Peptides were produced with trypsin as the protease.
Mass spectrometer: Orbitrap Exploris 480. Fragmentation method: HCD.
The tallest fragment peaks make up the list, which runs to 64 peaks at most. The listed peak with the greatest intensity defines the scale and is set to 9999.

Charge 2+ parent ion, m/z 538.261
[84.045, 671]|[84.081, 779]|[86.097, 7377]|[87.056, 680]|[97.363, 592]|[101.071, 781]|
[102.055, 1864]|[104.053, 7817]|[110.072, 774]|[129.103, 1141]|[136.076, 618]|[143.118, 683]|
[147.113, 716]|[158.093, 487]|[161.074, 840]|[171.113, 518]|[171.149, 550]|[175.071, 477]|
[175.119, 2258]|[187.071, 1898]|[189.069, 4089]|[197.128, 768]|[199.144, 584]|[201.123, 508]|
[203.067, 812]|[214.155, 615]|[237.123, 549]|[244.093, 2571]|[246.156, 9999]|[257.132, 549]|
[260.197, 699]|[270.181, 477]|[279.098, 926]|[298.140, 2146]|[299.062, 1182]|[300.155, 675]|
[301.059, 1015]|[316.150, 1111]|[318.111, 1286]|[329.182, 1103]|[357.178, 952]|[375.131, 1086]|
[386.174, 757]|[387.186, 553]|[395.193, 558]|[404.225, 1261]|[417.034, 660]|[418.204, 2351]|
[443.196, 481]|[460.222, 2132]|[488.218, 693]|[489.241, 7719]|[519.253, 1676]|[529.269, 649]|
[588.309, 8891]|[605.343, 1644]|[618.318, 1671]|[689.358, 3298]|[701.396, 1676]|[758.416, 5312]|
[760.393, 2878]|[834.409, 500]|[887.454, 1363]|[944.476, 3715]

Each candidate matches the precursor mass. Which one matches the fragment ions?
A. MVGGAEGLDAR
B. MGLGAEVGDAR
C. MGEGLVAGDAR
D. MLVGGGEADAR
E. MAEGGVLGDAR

(C)

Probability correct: 99%
Explained peaks: imm. E-H2O 84.045; imm. L/I 86.097; imm. E 102.055; imm. M 104.053; internal GL-CO 143.118; y(1)-NH3 158.093; a(2) 161.074; internal GL 171.113; y(1) 175.119; internal GE 187.071; b(2) 189.069; internal GEG 244.093; y(2) 246.156; internal GLV 270.181; internal EGL 300.155; b(3) 318.111; internal GEGL 357.178; b(4) 375.131; y(4) 418.204; a(5) 460.222; b(5) 488.218; y(5) 489.241; y(6) 588.309; y(7) 701.396; y(8) 758.416; y(9) 887.454; y(10) 944.476
Probable second peptide in the scan: DSLAAVDAASR (2+, m/z 538.27): b(2) 203.067; b(3) 316.150; b(4) 387.186; y(4) 404.225; y(5) 519.253; y(6) 618.318; y(7) 689.358; y(8) 760.393